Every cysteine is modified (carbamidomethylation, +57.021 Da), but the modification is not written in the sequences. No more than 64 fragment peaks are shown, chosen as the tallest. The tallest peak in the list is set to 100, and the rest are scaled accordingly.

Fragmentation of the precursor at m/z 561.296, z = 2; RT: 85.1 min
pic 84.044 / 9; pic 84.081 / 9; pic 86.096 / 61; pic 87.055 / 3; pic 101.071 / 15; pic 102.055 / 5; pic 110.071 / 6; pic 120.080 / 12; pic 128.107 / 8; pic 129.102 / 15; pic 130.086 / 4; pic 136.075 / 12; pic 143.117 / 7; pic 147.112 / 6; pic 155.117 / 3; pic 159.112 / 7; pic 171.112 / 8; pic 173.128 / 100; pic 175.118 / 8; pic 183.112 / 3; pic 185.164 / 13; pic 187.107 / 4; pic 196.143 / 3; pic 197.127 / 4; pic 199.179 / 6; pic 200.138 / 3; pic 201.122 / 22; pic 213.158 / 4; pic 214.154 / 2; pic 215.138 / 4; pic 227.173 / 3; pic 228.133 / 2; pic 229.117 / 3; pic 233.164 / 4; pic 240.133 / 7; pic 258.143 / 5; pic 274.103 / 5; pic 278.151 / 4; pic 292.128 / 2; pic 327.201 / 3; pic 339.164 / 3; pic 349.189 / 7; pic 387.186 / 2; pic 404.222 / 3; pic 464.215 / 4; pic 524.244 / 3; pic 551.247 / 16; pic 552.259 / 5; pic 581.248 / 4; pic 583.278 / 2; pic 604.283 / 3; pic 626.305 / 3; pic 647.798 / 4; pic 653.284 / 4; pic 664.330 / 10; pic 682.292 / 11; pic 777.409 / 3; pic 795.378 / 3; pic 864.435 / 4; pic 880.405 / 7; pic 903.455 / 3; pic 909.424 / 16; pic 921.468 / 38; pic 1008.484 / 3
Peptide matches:
1. TVGSLISDAMK, probability 99%
Modifications: none
Elemental formula: C47H84N12O17S
Calculated monoisotopic mass: 1120.5798 Da
Backbone bonds with an ion: 9 of 10
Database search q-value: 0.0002
From protein: Heat shock protein 60 (MEDL_10529, A0A8S3QF81)
Observed mass: 1120.577 Da
Order not fixed by the main ion series: T1-V2
Annotated peaks: 147.112 y1 +K, 278.151 y2 +M, 349.189 y3 +A, 464.215 y4 +D, 551.247 y5 +S, 664.330 y6 +I, 777.409 y7 +L, 921.468 y9 +GS, 201.122 b2 +TV, 258.143 b3 +G, 129.102 y1-H2O, 130.086 y1-NH3, 903.455 y9-H2O, 183.112 b2-H2O, 240.133 b3-H2O, 173.128 a2, 199.179 LI-CO internal, 227.173 LI internal, 274.103 SDA internal, 387.186 ISDA internal, 84.081 immonium K-NH3, 86.096 immonium L/I

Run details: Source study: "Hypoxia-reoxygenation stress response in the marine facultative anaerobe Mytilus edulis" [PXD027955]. The sample was sourced from Mytilus edulis. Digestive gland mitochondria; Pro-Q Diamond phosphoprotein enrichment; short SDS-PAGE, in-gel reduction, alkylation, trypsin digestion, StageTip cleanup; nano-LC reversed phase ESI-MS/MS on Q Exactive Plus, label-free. Digested with trypsin.